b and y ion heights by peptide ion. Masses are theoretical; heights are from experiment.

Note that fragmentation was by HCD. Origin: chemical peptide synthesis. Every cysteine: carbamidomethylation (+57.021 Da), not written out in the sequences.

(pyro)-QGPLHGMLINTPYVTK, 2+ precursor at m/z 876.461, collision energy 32
(147.113,95) y1
(248.160,90) y2
(266.114,33) b3
(347.229,40) y3
(516.257,73) b5
(573.278,84) b6
(590.326,15) y10(2+)
(607.345,98) y5
(687.366,35) y12(2+)
(704.318,71) b7
(708.393,27) y6
(817.403,100) b8
(822.436,25) y7
(930.487,61) b9
(935.520,19) y8
(1044.530,40) b10
(1048.604,13) y9
(1145.577,48) b11
(1236.666,49) y11

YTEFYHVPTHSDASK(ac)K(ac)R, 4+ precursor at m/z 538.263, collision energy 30
(175.119,9) y1
(265.118,22) b2
(301.685,3) y4(2+)
(345.224,4) y2
(394.161,2) b3
(421.179,8) b6(2+)
(482.920,18) y12(3+)
(506.762,33) y8(2+)
(515.330,13) y3
(537.274,14) y13(3+)
(557.286,9) y9(2+)
(586.297,27) y14(3+)
(602.362,21) y4
(605.812,88) y10(2+)
(629.311,51) y15(3+)
(655.347,38) y11(2+)
(662.994,100) y16(3+)
(673.399,28) y5
(723.876,22) y12(2+)
(788.426,25) y6
(805.408,15) y13(2+)
(841.352,3) b6
(875.458,40) y7
(878.942,19) y14(2+)
(1012.517,4) y8
(1113.565,3) y9
(1210.617,20) y10

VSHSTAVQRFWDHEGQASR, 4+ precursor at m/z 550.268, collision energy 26
(392.688,20) y7(2+)
(517.920,20) b13(3+)
(518.268,50) y5
(560.934,40) b14(3+)
(596.624,20) y15(3+)
(625.635,100) y16(3+)
(647.311,20) y6
(671.321,60) y17(3+)
(700.332,30) y18(3+)
(707.847,20) b12(2+)

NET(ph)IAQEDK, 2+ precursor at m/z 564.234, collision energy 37
(147.113,45) y1
(244.093,19) b2
(262.140,41) y2
(391.182,15) y3
(425.107,17) b3
(507.213,19) y8(2+)
(519.241,25) y4
(590.278,100) y5
(703.362,42) y6

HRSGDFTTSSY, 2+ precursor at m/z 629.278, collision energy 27
(182.081,63) y1
(269.113,100) y2
(294.167,19) b2
(356.145,31) y3
(401.186,31) b7(2+)
(451.709,61) b8(2+)
(457.193,14) y4
(495.225,76) b9(2+)
(538.741,88) b10(2+)
(553.248,29) b5
(558.241,10) y5
(700.316,29) b6
(705.309,5) y6
(801.364,58) b7
(902.411,61) b8
(989.444,59) b9
(1076.476,22) b10
(1120.491,8) y10

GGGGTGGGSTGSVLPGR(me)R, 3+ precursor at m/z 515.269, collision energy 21
(115.050,2) b2
(172.072,3) b3
(229.093,6) b4
(330.141,11) b5
(387.162,2) b6
(478.785,3) y9(2+)
(522.301,4) y10(2+)
(550.812,12) y11(2+)
(579.323,34) y12(2+)
(607.834,100) y13(2+)
(658.357,29) y14(2+)
(686.868,9) y15(2+)
(715.379,7) y16(2+)

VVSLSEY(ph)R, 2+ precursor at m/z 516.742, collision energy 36
(175.119,10) y1
(199.144,24) b2
(286.176,7) b3
(418.149,22) y2
(547.191,6) y3
(634.223,46) y4
(747.307,14) y5
(834.339,100) y6
(933.408,8) y7

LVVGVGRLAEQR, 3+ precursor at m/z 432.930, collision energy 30
(175.119,5) y1
(213.160,12) b2
(303.178,9) y2
(415.236,2) y7(2+)
(464.770,2) y8(2+)
(493.281,27) y9(2+)
(503.257,2) y4
(542.815,100) y10(2+)
(592.349,15) y11(2+)
(616.341,3) y5